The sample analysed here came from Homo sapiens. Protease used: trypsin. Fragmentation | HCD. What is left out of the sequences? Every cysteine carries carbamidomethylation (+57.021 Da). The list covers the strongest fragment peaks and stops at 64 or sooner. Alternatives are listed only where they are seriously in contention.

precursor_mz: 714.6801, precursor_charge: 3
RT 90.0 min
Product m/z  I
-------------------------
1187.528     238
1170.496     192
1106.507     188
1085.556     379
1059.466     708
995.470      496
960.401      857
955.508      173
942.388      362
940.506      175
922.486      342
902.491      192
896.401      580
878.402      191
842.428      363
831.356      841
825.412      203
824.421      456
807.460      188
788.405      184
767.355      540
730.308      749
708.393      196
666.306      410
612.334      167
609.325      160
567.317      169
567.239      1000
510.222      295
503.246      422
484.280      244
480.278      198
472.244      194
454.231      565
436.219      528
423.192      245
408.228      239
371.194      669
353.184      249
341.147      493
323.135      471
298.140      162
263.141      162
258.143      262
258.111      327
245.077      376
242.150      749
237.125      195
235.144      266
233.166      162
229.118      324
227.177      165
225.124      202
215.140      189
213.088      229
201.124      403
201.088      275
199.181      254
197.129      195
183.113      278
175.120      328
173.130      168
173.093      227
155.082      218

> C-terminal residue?
K = lysine.

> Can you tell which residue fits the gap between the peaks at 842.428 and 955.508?
Delta = 113.080; match: leucine or isoleucine (L/I) (residue mass 113.084).

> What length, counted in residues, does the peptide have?
A total of 19 residues.

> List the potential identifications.
EAASILQELQVETYGSM(+15.99)EK
How sure: 0.99
Other possibilities: nothing close

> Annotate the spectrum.
173.093 [a2] | 173.130 [int(SI-CO)] | 183.113 [int(SI-H2O)] | 199.181 [int(IL-CO)] | 201.088 [b2] | 201.124 [int(SI)] | 227.177 [int(IL)] | 229.118 [int(VE)] | 242.150 [int(LQ)] | 258.111 [int(QE)] | 258.143 [y2-H2O] | 341.147 [b4-H2O] | 353.184 [int(LQE-H2O)] | 371.194 [int(LQE)] | 423.192 [y3] | 454.231 [b5-H2O] | 472.244 [b5] | 484.280 [int(ILQE)] | 503.246 [y5-CH4SO] | 510.222 [y4] | 567.239 [y5] | 567.317 [b6-H2O] | 666.306 [y6-CH4SO] | 730.308 [y6] | 767.355 [y7-CH4SO] | 824.421 [b8-H2O] | 831.356 [y7] | 842.428 [b8] | 896.401 [y8-CH4SO] | 942.388 [y8-H2O] | 955.508 [b9] | 960.401 [y8] | 995.470 [y9-CH4SO] | 1059.466 [y9] | 1170.496 [y10-NH3] | 1187.528 [y10]

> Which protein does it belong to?
26S proteasome non-ATPase regulatory subunit 12 (PSMD12, O00232), residues 161 to 179.

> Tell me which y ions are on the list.
y3, y4, y5, y6, y7, y8, y9 and y10.

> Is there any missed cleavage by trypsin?
Zero.

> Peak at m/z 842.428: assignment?
Peak m/z 842.428 -> b8: the first 8 residues (EAASILQE), charge 1+.